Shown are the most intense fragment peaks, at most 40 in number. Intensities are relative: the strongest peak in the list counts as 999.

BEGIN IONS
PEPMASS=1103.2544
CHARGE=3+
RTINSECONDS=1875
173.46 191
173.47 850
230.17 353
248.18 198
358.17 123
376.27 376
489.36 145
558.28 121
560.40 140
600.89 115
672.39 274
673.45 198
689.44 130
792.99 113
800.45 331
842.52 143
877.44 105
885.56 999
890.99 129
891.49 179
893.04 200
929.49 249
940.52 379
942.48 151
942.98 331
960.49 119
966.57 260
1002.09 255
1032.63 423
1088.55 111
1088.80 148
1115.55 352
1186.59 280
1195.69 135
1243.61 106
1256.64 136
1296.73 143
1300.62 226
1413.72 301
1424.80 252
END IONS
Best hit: [+229.1629]-QTNVQEGEAGGITQQIGATYFPVEAIK[+229.1629], secure
Modifications: a TMT 6/10/11-plex tag on the N-terminus and a TMT 6/10/11-plex tag on K27
Chemical formula: C141[13C]8H237N35[15N]2O47
Monoisotopic mass: 3306.7502 Da
Precursor error: -2.7 ppm
Intensity explained: 55%
Bonds covered: 17 of 26
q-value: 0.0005
Precursor neutral mass: 3306.741 Da
Order taken from the database: Q1-V4, G7-E8, T13-I16, G17-A18, P22-V23
Labelled peaks: {"376.27": "y1", "489.36": "y2", "560.40": "y3", "689.44": "y4", "885.56": "y6", "1032.63": "y7", "1195.69": "y8", "1296.73": "y9", "1424.80": "y11", "672.39": "b4", "800.45": "b5", "929.49": "b6", "1115.55": "b8", "1186.59": "b9", "1243.61": "b10", "1300.62": "b11", "1413.72": "b12", "358.17": "internal-TQQ", "230.17": "intact tag"}

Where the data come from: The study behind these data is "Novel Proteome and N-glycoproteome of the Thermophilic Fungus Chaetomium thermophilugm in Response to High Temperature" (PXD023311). This sample is of Thermochaetoides thermophila origin. The sample: strain: CGMCC 3.17990; material: mycelium; medium: CCM medium; time: 3 days growth; temperature: 30, 50 and 55 °C mixed in one TMT set; fraction: 2. The digest was prepared with trypsin. The fragmentation method was HCD, and the measurements were made on Q Exactive Plus.